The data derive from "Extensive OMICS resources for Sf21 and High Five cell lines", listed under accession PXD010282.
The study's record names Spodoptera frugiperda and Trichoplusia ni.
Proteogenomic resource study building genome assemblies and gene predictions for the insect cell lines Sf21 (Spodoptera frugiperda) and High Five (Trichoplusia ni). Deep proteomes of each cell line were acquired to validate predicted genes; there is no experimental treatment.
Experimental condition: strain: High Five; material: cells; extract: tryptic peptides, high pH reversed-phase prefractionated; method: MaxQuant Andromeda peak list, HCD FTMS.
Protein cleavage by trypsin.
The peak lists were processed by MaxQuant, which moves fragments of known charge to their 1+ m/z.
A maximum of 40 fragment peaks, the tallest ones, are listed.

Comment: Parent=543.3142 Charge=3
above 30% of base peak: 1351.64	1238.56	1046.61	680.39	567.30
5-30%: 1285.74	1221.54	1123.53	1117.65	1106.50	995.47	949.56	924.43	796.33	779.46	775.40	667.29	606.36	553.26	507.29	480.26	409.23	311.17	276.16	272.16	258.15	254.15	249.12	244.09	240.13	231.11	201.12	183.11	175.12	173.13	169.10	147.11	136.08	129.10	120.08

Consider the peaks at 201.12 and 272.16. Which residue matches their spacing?
Subtraction gives 71.04, which matches the residue mass of alanine (A) (71.04).

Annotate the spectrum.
[(175.12, "y(1)"), (409.23, "y(3)"), (567.30, "y(5)"), (680.39, "y(6)"), (779.46, "y(7)"), (949.56, "y(9)"), (1046.61, "y(10)"), (1117.65, "y(11)"), (1285.74, "y(13)"), (201.12, "b(2)"), (272.16, "b(3)"), (183.11, "b(2)-H2O"), (254.15, "b(3)-H2O"), (173.13, "a(2)"), (169.10, "AP internal"), (240.13, "AAP internal"), (311.17, "AAPA internal"), (507.29, "PAAPGL internal")]

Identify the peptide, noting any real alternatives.
LSAAPAAPGLVLSAPHR
ID confidence: 0.99

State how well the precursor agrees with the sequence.
Calc. m/z 543.3141, error +0.1 ppm.